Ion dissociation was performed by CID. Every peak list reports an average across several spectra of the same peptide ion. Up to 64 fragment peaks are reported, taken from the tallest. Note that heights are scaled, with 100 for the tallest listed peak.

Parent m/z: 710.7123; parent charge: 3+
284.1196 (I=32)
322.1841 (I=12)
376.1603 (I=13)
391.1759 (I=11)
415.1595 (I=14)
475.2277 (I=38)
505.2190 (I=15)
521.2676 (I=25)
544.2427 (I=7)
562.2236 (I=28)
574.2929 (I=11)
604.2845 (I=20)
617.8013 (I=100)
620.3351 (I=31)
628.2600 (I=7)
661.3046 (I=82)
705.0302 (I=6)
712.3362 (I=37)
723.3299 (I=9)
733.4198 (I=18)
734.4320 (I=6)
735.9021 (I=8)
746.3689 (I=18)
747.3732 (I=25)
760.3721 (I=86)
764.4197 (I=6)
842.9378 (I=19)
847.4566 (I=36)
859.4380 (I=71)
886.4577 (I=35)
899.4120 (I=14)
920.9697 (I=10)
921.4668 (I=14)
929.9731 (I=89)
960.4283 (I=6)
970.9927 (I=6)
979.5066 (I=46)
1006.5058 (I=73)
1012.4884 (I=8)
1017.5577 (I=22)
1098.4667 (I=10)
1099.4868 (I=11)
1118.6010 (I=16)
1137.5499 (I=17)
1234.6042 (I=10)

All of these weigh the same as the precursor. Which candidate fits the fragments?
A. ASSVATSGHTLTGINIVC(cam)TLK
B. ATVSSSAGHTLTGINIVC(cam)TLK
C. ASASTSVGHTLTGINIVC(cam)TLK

ATVSSSAGHTLTGINIVC(cam)TLK, labeled B. Match counts for b and y ions: 10 for A, 14 for B and 11 for C.

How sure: 0.99
Identified fragments: 521.2676 = y4, 604.2845 = b7, 620.3351 = y5, 661.3046 = b8, 705.0302 = prec-NH3+++, 733.4198 = y6, 734.4320 = y6 isotope, 747.3732 = b16-NH3++, 842.9378 = y16++, 847.4566 = y7, 886.4577 = y17++, 899.4120 = b10, 920.9697 = y18-H2O++, 921.4668 = y18-NH3++, 929.9731 = y18++, 970.9927 = y19-NH3++, 979.5066 = y19++, 1012.4884 = b11, 1017.5577 = y9, 1118.6010 = y10